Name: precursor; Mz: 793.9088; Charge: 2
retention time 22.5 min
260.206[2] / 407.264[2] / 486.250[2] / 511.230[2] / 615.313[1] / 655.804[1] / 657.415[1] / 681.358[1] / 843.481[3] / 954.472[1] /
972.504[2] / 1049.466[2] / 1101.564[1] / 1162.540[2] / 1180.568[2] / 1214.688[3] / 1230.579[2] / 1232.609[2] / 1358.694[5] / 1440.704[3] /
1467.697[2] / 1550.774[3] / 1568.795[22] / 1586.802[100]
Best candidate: EVKEEEGEHIFIK (0.99)
Mods: none
Molecular formula: C71H111N17O24
Calculated mass: 1585.7988 Da
Share of listed intensity explained: 77%
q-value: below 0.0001
Observed mass: 1585.803 Da
Order not fixed by the main ion series: E1-V2, G7-E8, H9-I10, F11-I12
Assignments: {"y3": 407.264, "y5": 657.415, "y7": 843.481, "y8": 972.504, "y9": 1101.564, "y10": 1230.579, "y11": 1358.694, "b4": 486.250, "b10": 1180.568, "b12": 1440.704, "b9-H2O": 1049.466, "b10-H2O": 1162.540, "b11-NH3 2+": 655.804, "precursor": 1586.802}

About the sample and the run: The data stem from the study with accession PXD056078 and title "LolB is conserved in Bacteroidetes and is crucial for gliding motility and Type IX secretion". Sample source (organism): Flavobacterium johnsoniae. Outer membrane fractions of Flavobacterium johnsoniae wild type and lolA1 or lolB1 deletion strains grown in rich CYE medium were compared by label-free proteomics. The aim was to see which outer membrane proteins and lipoproteins, especially gliding and Type IX secretion components, depend on LolA1 and LolB1. Digestion protease: trypsin. Recorded on timsTOF Pro.